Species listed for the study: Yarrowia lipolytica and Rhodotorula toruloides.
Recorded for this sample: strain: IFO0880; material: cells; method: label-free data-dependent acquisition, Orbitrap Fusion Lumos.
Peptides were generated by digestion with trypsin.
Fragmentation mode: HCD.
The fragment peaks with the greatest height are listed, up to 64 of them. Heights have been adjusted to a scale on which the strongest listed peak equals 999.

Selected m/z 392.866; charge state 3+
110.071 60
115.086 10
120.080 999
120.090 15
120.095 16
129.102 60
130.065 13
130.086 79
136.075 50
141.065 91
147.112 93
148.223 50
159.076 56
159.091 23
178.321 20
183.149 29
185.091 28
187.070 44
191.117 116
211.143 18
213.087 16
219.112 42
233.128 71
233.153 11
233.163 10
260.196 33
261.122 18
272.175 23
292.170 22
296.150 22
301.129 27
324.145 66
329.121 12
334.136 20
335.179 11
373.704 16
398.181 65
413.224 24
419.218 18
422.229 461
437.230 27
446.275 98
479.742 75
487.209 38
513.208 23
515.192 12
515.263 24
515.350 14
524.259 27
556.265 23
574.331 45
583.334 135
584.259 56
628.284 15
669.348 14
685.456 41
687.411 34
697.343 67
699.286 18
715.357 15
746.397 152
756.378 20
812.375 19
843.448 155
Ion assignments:
110.071,H immonium
120.080,F immonium
129.102,y1-H2O
130.086,y1-NH3
136.075,Y immonium
147.112,y1
159.076,int(AD-CO)
159.091,W immonium
185.091,int(DP-CO)
187.070,int(AD)
191.117,a2
213.087,int(DP)
219.112,b2
233.128,int(PY-CO)
260.196,y2
261.122,int(PY)
292.170,y4 2+
296.150,int(HW-CO)
301.129,int(YH)
324.145,int(HW)
334.136,b3
373.704,y5 2+
398.181,int(PYH)
422.229,y6 2+
437.230,int(HWL)
446.275,y3
479.742,y7 2+
487.209,int(YHW)
513.208,int(DPYH)
515.263,y8 2+
583.334,y4
584.259,int(PYHW)
697.343,int(PYHWL)
746.397,y5
843.448,y6
Top candidate: FADPYHWLK [near certain]
Mods: none; Calculated mass: 1175.5764 Da; Bonds covered: 8 of 8; Measured neutral mass: 1175.576 Da